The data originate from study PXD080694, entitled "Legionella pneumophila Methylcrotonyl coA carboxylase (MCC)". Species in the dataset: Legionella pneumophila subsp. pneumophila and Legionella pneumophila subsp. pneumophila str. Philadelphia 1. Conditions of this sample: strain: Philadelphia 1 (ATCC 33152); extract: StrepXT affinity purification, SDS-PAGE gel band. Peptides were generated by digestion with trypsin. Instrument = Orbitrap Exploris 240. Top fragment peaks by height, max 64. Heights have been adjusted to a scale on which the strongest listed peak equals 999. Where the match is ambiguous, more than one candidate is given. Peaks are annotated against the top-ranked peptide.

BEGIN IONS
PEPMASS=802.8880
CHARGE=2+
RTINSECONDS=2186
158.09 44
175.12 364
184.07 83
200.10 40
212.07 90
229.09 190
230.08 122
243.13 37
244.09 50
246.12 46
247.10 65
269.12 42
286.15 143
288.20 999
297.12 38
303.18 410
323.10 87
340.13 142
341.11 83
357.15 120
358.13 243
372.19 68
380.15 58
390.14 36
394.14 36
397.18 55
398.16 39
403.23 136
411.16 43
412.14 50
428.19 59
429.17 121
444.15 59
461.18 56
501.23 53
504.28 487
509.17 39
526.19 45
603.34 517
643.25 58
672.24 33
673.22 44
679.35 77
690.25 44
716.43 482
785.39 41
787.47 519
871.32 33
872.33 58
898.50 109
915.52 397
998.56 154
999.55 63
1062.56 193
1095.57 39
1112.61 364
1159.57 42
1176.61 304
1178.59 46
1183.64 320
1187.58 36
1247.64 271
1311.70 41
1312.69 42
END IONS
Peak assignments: 175.12: y1 | 288.20: y2 | 403.23: y3 | 504.28: y4 | 603.34: y5 | 716.43: y6 | 787.47: y7 | 915.52: y8 | 1062.56: y9 | 1176.61: y10 | 1247.64: y11 | 230.08: b2 | 358.13: b3 | 429.17: b4 | 690.25: b6 | 158.09: y1-NH3 | 898.50: y8-NH3 | 998.56: y9-CH4SO | 1112.61: y10-CH4SO | 1159.57: y10-NH3 | 1183.64: y11-CH4SO | 1311.70: y12-CH4SO | 679.35: y12-H2O^2 | 212.07: b2-H2O | 340.13: b3-H2O | 341.11: b3-NH3 | 411.16: b4-H2O | 412.14: b4-NH3 | 526.19: b5-NH3 | 672.24: b6-H2O | 673.22: b6-NH3 | 872.33: b8-NH3 | 200.10: QA internal | 244.09: N[+0.9840]Q internal | 390.14: NM[+15.9949]Q internal | 461.18: QANM[+15.9949] internal
Suggested sequence: NN[+0.9840]QANM[+15.9949]QALVTDLR [weak, 60%]; alternatively N[+0.9840]NQANM[+15.9949]QALVTDLR [very weak, 25%]; alternatively NNQ[+0.9840]ANM[+15.9949]QALVTDLR [very weak, 10%]
The peaks do not settle the modification site.
Source protein: Propionyl CoA carboxylase beta subunit (lpg1827, Q5ZUH1)
Position in protein: 17-30
Protein's organism: Legionella pneumophila
Neutral mass: 1603.761 Da